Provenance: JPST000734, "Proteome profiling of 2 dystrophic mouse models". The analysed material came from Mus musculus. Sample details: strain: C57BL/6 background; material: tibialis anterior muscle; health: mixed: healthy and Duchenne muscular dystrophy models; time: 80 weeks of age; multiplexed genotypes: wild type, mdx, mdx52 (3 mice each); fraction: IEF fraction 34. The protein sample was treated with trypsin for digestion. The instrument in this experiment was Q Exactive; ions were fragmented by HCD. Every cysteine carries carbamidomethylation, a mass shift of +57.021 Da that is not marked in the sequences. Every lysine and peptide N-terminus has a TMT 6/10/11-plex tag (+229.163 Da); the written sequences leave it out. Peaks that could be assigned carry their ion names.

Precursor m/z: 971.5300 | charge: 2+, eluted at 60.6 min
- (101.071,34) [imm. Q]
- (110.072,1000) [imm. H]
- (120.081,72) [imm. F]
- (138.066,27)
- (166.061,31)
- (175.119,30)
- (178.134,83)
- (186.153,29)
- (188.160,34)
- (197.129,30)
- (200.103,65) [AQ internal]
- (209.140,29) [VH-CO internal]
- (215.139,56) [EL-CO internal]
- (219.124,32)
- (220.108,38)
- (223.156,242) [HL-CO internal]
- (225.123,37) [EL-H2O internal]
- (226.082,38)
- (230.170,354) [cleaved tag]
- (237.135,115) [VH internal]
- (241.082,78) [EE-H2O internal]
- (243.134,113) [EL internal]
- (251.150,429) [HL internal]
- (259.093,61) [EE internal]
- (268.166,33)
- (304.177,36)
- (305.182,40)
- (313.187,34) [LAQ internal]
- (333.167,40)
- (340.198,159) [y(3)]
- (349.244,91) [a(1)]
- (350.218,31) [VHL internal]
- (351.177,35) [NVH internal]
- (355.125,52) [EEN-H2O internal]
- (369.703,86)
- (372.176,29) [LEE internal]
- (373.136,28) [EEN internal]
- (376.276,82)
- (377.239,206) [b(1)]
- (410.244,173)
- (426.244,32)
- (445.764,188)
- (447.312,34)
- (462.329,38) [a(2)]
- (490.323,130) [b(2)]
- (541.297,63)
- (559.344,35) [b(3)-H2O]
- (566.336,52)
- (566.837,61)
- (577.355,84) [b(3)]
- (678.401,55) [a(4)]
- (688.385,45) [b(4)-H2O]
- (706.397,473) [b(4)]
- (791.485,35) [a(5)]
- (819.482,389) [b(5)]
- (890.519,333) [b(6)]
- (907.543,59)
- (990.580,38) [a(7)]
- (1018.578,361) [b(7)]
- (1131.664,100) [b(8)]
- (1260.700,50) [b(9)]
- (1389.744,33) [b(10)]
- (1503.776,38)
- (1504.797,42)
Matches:
  FLSELAQLEENVHLA: 0.99
Modifications: only the fixed ones; Monoisotopic mass: 1941.0410 Da; Precursor mass error: +2.3 ppm; Matched intensity: 80%; Bond coverage: 11 of 14; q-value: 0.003; Species: Mus musculus; Cleavage: one end was not made by the enzyme